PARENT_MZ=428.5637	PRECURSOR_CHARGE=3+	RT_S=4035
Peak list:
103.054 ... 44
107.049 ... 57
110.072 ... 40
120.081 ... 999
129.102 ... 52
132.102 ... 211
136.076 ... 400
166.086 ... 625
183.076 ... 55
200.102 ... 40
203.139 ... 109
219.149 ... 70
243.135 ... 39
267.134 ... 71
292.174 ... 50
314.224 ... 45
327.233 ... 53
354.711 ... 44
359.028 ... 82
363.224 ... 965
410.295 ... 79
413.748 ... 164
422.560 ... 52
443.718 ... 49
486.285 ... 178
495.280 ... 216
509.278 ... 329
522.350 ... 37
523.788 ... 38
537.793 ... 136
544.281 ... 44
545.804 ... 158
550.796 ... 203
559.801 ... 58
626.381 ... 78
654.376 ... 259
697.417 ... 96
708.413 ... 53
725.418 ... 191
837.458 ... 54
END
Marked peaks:
y1 +F 166.086
y2 +T 267.134
b6 2+ 363.224
b8 2+ +EY 509.278
b9 2+ +T 559.801
b4-NH3 522.350
b6-NH3 708.413
b6-NH3 2+ 354.711
b7-NH3 837.458
b9-H2O 2+ 550.796
p-H2O 3+ 422.560
F immonium 120.081
Y immonium 136.076
Peptide: RRLLADEYTF (confidence 90%)
Elemental formula: C58H90N16O17; Monoisotopic mass: 1282.6670 Da; Matched intensity: 60%; Bonds covered: 3 of 9; Protein match: Sarcosine dehydrogenase, mitochondrial (SARDH, Q9UL12); Protein positions: 539-548; Order taken from the database: R1-D6, E7-Y8

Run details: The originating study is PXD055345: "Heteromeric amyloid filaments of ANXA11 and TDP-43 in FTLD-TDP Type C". Sample source (organism): Homo sapiens. The sample: material: prefrontal cortex, sarkosyl-insoluble filament extract; clinical group: FTLD-TDP type C; extract: sarkosyl-insoluble, chymotrypsin digest; fraction: 3. For digestion, chymotrypsin was used. Peptides were fragmented with HCD and the spectra were recorded on Q Exactive Plus.